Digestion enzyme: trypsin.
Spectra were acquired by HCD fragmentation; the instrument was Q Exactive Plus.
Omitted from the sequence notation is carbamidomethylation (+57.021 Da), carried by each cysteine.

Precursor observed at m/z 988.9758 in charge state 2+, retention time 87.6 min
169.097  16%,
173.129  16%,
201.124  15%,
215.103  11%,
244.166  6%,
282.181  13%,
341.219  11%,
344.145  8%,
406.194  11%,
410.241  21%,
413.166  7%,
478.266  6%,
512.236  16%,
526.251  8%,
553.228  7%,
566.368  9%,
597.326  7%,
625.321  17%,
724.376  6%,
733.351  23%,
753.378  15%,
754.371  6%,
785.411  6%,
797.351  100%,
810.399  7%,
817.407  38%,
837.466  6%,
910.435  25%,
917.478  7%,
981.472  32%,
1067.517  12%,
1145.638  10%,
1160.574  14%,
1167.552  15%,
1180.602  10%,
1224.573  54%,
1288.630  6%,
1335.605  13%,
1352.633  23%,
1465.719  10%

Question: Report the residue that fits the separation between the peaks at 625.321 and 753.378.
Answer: That is a gap of 128.057, so it matches glutamine (Q) (residue mass 128.059).

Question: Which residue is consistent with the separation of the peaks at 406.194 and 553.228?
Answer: The observed gap, 147.034, agrees with the residue mass of methionine (M) with oxidation, 147.035.

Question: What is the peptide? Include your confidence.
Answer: VDEPALQGWALPFM(+15.99)GSDK (prob. 0.99)

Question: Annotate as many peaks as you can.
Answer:
406.194: y4+
553.228: y5+
797.351: y7+
910.435: y8+
981.472: y9+
1167.552: y10+
1224.573: y11+
1352.633: y12+
1465.719: y13+
817.407: y15++
215.103: b2+
344.145: b3+
512.236: b5+
625.321: b6+
753.378: b7+
810.399: b8+
1067.517: b10+
1180.602: b11+
733.351: y7-CH4SO+
917.478: y9-CH4SO+
1160.574: y11-CH4SO+
1288.630: y12-CH4SO+
1335.605: y12-NH3+
785.411: y15-CH4SO++
597.326: a6+
169.097: internal-PA
282.181: internal-PAL
410.241: internal-PALQ
413.166: internal-DEPA

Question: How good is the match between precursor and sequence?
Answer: A theoretical m/z of 988.9748 puts the error at +1.1 ppm.

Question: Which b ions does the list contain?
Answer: b2, b3, b5, b6, b7, b8, b10 and b11.